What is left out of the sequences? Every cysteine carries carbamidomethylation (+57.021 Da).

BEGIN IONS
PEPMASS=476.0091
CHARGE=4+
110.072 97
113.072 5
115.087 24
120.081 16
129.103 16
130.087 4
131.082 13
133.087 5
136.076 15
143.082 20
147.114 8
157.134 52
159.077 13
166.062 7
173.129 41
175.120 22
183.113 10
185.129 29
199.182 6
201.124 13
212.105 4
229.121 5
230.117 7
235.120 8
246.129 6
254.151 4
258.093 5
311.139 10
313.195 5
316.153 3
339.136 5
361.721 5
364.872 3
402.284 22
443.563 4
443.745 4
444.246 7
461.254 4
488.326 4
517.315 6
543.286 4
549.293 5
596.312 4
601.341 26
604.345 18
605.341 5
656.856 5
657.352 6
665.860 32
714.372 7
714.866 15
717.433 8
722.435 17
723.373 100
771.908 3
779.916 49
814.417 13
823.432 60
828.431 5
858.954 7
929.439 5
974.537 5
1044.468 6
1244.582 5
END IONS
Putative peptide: LAASLN[+0.9840]EARQELSDKVR (prob. 99%)
PTMs: deamidation on N6 | Chemical formula: C79H137N25O29 | Theoretical neutral mass: 1900.0014 Da | Matched intensity: 69% | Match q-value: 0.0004 | Source protein: Laminin subunit alpha-3 (LAMA3, Q16787) | Location: 2111-2127 | Neutral mass: 1900.007 Da | Residues the ladder does not order: L1-A2, A8-R9, Q10-E11
What each peak is: internal-AA-28 115.087; internal-AS-28 131.082; internal-AA 143.082; a_2 157.134; internal-AS 159.077; internal-SL-28 173.129; y_1 175.120; internal-SL-18 183.113; b_2 185.129; internal-SL 201.124; internal-AAS-18 212.105; internal-LN[+0.9840] 229.121; internal-AAS 230.117; internal-SLN[+0.9840] 316.153; y_3 402.284; y_11^3 444.246; y_4 517.315; b_15^3 543.286; y_14^3 549.293; y_10^2 601.341; y_5 604.345; y_11-18^2 656.856; y_11-17^2 657.352; y_11^2 665.860; y_12-18^2 714.372; y_12-17^2 714.866; y_6 717.433; y_12^2 723.373; y_13^2 779.916; b_15^2 814.417; y_14^2 823.432; y_15^2 858.954; y_8 974.537

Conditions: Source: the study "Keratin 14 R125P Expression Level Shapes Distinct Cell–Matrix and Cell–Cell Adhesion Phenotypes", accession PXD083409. The specimen is from Homo sapiens. Sample details: material: integrin adhesion complexes from keratinocytes; time: 72 h culture; extract: DTBP-crosslinked integrin adhesion complex isolation, in-gel trypsin digestion. Cleavage enzyme: trypsin. Acquired on Q Exactive HF.